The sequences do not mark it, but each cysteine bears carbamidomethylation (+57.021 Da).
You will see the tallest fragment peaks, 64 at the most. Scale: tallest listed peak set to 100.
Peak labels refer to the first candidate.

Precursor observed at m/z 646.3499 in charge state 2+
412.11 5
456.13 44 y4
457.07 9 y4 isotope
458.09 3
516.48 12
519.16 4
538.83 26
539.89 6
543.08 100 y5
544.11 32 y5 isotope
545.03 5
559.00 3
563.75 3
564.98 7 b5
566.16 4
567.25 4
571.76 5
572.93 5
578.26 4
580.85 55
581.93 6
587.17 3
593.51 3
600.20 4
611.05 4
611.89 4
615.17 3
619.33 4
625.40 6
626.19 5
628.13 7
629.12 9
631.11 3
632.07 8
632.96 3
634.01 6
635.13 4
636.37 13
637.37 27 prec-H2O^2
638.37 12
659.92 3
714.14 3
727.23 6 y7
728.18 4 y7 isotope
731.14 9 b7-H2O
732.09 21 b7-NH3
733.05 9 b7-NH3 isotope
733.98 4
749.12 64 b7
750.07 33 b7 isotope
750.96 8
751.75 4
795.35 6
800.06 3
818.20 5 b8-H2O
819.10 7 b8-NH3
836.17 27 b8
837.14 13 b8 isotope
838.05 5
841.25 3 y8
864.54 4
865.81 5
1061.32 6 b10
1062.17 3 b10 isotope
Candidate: TSVYNALSPQVL (confidence 99%)
Elemental formula: C58H94N14O19
Calculated mass: 1290.6820 Da
Share of listed intensity explained: 59%
Bonds covered: 5 of 11
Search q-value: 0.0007
Neutral mass: 1290.685 Da
Cleavage: one end was not made by the enzyme
Order not shown by the fragments: T1-Y4, A6-L7, P9-Q10, V11-L12

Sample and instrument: Digested with trypsin. Fragmentation method: CID. Fragment masses are of low resolution, good to about 0.5 m/z.